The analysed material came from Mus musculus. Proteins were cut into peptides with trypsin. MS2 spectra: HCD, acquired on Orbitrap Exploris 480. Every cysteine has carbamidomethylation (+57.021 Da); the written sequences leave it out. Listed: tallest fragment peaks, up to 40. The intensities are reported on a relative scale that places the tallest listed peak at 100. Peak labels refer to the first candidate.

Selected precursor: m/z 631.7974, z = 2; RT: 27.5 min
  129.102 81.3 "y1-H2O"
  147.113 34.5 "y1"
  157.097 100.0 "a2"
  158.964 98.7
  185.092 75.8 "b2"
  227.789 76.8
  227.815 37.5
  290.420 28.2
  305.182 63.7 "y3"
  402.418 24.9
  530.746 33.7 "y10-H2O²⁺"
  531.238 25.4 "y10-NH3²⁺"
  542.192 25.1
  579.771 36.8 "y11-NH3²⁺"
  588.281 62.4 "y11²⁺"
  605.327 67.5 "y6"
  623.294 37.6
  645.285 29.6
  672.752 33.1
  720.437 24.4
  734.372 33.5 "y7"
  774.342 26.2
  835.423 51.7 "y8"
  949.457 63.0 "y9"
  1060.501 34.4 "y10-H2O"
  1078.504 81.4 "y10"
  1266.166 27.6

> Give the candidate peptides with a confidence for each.
1) SPENTEGKDGTK, probability 0.99

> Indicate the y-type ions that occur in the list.
y1, y3, y6, y7, y8, y9, y10 and y11.

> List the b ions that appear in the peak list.
b2.

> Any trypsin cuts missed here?
The enzyme failed to cut after K8, giving a count of 1.

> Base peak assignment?
m/z 157.097 is a2: the first 2 residues (SP), charge 1+, minus CO.